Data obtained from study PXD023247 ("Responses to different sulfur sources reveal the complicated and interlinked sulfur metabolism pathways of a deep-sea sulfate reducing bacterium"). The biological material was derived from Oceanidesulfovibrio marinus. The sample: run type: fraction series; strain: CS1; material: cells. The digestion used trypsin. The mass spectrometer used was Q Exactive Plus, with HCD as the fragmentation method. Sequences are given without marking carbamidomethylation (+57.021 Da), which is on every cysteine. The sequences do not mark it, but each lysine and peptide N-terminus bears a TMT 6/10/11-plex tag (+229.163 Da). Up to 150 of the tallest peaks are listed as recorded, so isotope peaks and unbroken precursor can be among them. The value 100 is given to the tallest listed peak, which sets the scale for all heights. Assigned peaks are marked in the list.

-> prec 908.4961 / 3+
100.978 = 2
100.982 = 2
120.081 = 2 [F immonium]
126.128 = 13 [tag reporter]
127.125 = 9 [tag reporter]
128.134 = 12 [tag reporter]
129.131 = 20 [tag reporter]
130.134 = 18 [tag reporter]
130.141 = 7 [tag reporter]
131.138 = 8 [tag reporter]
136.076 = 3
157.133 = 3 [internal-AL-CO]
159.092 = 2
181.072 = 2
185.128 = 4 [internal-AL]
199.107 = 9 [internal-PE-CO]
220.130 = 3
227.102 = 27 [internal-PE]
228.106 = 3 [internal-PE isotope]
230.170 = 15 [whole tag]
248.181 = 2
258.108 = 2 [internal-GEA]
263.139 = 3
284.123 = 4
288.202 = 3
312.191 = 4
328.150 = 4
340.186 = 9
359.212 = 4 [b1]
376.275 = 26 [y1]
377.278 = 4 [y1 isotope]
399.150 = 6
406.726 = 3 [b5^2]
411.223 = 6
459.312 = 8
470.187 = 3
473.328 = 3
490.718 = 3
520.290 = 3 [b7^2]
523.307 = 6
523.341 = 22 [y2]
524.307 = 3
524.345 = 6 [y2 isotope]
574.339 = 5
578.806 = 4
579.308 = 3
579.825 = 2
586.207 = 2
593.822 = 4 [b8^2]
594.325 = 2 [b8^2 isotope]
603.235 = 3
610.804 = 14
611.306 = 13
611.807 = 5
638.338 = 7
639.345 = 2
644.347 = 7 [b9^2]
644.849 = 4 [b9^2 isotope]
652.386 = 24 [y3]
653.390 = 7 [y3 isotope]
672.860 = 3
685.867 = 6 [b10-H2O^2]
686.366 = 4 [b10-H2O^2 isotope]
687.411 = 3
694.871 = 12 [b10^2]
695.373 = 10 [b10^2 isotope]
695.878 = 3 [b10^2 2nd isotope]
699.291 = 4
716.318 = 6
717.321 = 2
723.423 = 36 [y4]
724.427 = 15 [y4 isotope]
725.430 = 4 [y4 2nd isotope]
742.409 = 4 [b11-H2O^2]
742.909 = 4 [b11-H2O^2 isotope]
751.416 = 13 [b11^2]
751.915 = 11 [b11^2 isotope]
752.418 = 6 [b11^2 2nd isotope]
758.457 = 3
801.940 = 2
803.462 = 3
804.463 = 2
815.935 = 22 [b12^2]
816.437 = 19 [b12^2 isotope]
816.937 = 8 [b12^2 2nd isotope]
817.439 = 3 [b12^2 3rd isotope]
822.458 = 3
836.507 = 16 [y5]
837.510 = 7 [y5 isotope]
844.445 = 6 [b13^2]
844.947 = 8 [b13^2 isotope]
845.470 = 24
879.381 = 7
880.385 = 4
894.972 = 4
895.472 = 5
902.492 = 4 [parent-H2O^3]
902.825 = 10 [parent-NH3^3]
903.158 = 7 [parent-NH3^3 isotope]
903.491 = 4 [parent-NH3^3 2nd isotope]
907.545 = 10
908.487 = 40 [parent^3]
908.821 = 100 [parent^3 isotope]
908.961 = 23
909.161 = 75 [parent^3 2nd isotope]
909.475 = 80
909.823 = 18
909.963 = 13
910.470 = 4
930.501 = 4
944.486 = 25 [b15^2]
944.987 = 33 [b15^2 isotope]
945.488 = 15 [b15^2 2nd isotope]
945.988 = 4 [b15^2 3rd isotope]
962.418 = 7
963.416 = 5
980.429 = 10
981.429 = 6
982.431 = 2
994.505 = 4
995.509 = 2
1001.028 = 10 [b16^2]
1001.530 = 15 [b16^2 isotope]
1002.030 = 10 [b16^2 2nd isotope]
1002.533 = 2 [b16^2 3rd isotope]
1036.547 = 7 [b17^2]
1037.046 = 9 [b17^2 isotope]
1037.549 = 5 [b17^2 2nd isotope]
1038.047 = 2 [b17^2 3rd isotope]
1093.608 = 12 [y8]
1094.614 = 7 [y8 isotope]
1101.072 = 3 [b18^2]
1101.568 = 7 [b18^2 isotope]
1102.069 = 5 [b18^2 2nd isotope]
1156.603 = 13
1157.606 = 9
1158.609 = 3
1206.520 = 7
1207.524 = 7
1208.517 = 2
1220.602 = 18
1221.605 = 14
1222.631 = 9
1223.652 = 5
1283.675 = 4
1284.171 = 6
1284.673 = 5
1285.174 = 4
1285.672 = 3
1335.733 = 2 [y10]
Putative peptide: EARPEVQFTTLEGEALAEFK - 0.99
Modifications: only the fixed ones; Elemental formula: C117[13C]8H197N27[15N]2O38; Mass error: +3.0 ppm; Intensity explained: 63%; Protein: C4-dicarboxylate ABC transporter substrate-binding protein (DQK91_04470, A0A6P1ZK02); Organism: Oceanidesulfovibrio marinus; Precursor neutral mass: 2722.466 Da; Residues whose order the peaks leave open: A2-E5, V6-Q7, E14-A15